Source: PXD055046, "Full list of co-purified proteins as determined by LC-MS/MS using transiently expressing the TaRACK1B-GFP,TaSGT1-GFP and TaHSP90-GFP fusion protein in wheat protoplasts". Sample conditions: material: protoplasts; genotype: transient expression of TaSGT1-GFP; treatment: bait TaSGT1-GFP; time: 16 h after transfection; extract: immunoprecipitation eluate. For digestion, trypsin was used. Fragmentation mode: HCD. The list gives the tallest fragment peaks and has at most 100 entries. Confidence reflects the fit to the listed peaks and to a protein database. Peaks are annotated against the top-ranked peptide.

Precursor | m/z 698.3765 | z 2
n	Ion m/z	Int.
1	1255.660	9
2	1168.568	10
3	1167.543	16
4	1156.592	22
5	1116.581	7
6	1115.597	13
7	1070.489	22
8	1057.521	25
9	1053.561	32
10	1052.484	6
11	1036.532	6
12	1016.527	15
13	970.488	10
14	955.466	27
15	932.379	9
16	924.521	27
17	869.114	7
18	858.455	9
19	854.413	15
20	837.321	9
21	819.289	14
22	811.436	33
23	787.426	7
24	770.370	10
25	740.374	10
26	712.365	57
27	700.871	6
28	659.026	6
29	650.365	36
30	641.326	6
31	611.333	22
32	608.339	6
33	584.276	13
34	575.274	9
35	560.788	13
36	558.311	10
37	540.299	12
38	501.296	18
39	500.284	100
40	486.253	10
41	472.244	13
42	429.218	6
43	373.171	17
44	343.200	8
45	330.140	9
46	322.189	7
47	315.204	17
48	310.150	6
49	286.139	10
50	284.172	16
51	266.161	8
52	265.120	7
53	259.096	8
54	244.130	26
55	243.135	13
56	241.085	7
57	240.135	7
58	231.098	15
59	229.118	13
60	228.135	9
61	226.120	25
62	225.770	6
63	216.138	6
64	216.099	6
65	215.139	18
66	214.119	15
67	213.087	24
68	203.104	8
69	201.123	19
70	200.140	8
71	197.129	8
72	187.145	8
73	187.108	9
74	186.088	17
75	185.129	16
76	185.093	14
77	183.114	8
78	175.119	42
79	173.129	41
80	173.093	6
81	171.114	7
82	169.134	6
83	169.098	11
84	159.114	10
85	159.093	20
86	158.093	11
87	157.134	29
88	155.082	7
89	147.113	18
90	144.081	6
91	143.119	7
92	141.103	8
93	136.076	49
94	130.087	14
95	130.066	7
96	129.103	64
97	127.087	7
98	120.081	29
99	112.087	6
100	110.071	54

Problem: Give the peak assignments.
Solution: 112.087 (R-NH3 immonium) | 158.093 (y(1)-NH3) | 159.114 (a(2)) | 169.098 (b(2)-H2O) | 175.119 (y(1)) | 187.108 (b(2)) | 216.138 (a(3)) | 226.120 (b(3)-H2O) | 244.130 (b(3)) | 286.139 (int(GVE)) | 315.204 (a(4)) | 343.200 (b(4)) | 373.171 (int(SGVE)) | 472.244 (b(5)) | 500.284 (y(4)) | 712.365 (y(6)) | 811.436 (y(7)) | 924.521 (y(8)) | 1036.532 (y(9)-NH3) | 1053.561 (y(9))

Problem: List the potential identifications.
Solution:
1) VSGVEIVPDPVER - 99%
Apparently also in the isolation window: VNANIGNSAVVSSIEEEVHK (3+), giving 147.113 (y(1)) | 214.119 (b(2)) | 284.172 (y(2)) | 641.326 (y(5)) | 770.370 (y(6)) | 970.488 (y(8)) | 1057.521 (y(9)) | 1156.592 (y(10)) | 1255.660 (y(11))